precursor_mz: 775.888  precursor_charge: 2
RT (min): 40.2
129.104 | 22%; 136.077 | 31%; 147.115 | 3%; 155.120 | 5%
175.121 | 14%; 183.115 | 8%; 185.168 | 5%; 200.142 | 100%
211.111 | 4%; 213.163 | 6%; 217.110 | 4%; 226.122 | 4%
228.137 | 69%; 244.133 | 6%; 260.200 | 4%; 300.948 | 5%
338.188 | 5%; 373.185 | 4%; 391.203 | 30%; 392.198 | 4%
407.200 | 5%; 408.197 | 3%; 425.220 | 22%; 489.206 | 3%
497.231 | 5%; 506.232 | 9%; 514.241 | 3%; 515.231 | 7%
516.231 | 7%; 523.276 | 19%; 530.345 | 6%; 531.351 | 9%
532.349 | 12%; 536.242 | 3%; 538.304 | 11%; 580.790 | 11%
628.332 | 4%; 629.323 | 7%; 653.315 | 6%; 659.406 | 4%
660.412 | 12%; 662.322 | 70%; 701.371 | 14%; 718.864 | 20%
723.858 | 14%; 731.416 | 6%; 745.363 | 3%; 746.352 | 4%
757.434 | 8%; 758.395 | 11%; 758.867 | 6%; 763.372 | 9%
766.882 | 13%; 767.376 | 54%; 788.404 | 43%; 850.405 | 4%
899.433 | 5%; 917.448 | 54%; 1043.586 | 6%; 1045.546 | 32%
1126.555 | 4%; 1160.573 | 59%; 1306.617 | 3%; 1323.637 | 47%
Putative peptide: NLYDKESYISYR
Estimated probability: 99%
Theoretical neutral mass: 1549.7413 Da
Matched intensity: 80%
Labelled peaks:
129.104 | 22% "?"; 136.077 | 31% "Imm-Y"; 147.115 | 3% "?"; 155.120 | 5% "?"
175.121 | 14% "y1"; 183.115 | 8% "?"; 185.168 | 5% "?"; 200.142 | 100% "a2"
211.111 | 4% "b2-NH3"; 213.163 | 6% "?"; 217.110 | 4% "?"; 226.122 | 4% "?"
228.137 | 69% "b2"; 244.133 | 6% "internal DK"; 260.200 | 4% "?"; 300.948 | 5% "?"
338.188 | 5% "y2"; 373.185 | 4% "?"; 391.203 | 30% "b3"; 392.198 | 4% "?"
407.200 | 5% "internal YDK"; 408.197 | 3% "y3-NH3"; 425.220 | 22% "y3"; 489.206 | 3% "b4-NH3"
497.231 | 5% "?"; 506.232 | 9% "b4"; 514.241 | 3% "?"; 515.231 | 7% "?"
516.231 | 7% "?"; 523.276 | 19% "y8++"; 530.345 | 6% "?"; 531.351 | 9% "?"
532.349 | 12% "?"; 536.242 | 3% "internal YDKE"; 538.304 | 11% "y4"; 580.790 | 11% "y9++"
628.332 | 4% "?"; 629.323 | 7% "?"; 653.315 | 6% "y10-H2O++"; 659.406 | 4% "?"
660.412 | 12% "?"; 662.322 | 70% "y10++"; 701.371 | 14% "y5"; 718.864 | 20% "y11++"
723.858 | 14% "?"; 731.416 | 6% "?"; 745.363 | 3% "b6-H2O"; 746.352 | 4% "b6-NH3"
757.434 | 8% "?"; 758.395 | 11% "?"; 758.867 | 6% "?"; 763.372 | 9% "b6"
766.882 | 13% "precursor-H2O++"; 767.376 | 54% "precursor-NH3++"; 788.404 | 43% "y6"; 850.405 | 4% "b7"
899.433 | 5% "y7-H2O"; 917.448 | 54% "y7"; 1043.586 | 6% "?"; 1045.546 | 32% "y8"
1126.555 | 4% "b9"; 1160.573 | 59% "y9"; 1306.617 | 3% "y10-NH3"; 1323.637 | 47% "y10"

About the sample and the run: Recorded for this sample: material: bacterial cells; medium: meat simulation medium; time: exponential growth phase. Digestion enzyme: trypsin. The instrument was Q Exactive HF-X, and the fragmentation method was HCD.